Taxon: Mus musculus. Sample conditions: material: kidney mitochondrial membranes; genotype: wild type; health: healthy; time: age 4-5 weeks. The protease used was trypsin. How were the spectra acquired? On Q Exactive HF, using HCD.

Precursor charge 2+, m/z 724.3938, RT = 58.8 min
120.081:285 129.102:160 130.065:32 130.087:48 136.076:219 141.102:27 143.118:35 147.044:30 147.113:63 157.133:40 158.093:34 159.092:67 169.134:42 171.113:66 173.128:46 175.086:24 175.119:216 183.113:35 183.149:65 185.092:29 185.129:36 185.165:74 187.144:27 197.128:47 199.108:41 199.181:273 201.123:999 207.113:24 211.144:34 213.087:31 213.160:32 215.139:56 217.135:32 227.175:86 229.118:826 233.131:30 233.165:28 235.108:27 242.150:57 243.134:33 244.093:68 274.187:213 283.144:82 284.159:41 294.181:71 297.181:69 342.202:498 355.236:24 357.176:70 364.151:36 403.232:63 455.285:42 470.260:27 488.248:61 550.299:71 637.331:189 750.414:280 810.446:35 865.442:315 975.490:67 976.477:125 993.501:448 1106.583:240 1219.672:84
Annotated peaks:
175.12 y1 +R
274.19 y2 +V
403.23 y3 +E
550.30 y4 +F
637.33 y5 +S
750.41 y6 +L
865.44 y7 +D
993.50 y8 +Q
1106.58 y9 +I
1219.67 y10 +L
229.12 b2 +DI
342.20 b3 +L
455.29 b4 +I
158.09 y1-NH3
975.49 y8-H2O
976.48 y8-NH3
488.25 y8-H2O^2+
201.12 a2
199.18 internal IL-CO
207.11 internal SF-CO
227.18 internal IL
235.11 internal SF
242.15 internal IQ
244.09 internal QD
355.24 internal LIQ
357.18 internal IQD
364.15 internal SFE
470.26 internal LIQD
120.08 imm. F
Candidates, best first:
1. DILIQDLSFEVR | 99%
Elemental formula: C65H106N16O21 | Theoretical neutral mass: 1446.7718 Da | Precursor error: +0.8 ppm | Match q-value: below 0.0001 | Protein: ATP-binding cassette sub-family D member 3 (Abcd3, P55096) | Protein positions: 453-464 | Protein's organism: Mus musculus | Termini: one end was not made by the enzyme | Residues the ladder does not order: D1-I2